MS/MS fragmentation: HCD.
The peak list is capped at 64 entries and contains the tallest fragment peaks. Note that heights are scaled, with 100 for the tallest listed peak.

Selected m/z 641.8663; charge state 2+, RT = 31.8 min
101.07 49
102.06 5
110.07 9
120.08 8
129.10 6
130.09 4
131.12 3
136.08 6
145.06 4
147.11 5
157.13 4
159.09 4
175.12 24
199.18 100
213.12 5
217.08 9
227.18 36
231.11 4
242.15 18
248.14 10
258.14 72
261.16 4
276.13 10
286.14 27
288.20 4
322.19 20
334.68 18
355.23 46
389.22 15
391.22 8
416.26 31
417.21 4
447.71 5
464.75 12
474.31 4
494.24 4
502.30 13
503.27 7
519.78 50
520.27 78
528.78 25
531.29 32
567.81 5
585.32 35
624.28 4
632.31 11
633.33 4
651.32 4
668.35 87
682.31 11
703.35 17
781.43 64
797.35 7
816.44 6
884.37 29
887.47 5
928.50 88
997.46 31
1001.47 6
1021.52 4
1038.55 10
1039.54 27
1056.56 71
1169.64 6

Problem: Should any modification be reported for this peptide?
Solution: Modifications to report: none.

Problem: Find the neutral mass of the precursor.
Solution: In daltons, 1281.718, from (m/z − 1.00728) × 2.

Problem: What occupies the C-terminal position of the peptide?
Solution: R, arginine.

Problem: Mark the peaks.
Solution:
y(1) +R	175.12
y(2) +L	288.20
y(3) +Q	416.26
y(4) +D	531.29
y(5) +H	668.35
y(5)^2	334.68
y(6) +L	781.43
y(6)^2	391.22
y(7) +F	928.50
y(7)^2	464.75
y(8) +Q	1056.56
y(8)^2	528.78
y(9) +I	1169.64
y(9)^2	585.32
b(2) +II	227.18
b(3) +Q	355.23
b(4) +F	502.30
y(5)-NH3	651.32
y(8)-H2O	1038.55
y(8)-NH3	1039.54
y(8)-H2O^2	519.78
y(8)-NH3^2	520.27
a(2)	199.18
a(4)	474.31
internal-IQ	242.15
internal-QF-CO	248.14
internal-FL	261.16
internal-QF	276.13
internal-IQF	389.22
internal-LHDQ	494.24
immonium Q	101.07
immonium H	110.07
immonium F	120.08

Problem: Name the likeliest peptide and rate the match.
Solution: {"IIQFLHDQLR": "99%"}

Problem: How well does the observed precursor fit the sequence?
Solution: The calculated m/z equals 641.8670; accordingly, the error equals -1.0 ppm.

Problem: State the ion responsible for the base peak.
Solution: That's a(2) at m/z 199.18, in other words the first 2 residues (II), charge 1+, minus CO.

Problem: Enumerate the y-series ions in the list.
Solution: y1, y2, y3, y4, y5, y6, y7, y8 and y9.

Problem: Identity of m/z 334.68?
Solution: The peak at m/z 334.68 is assigned to y(5)^2, which represents the last 5 residues (HDQLR), charge 2+.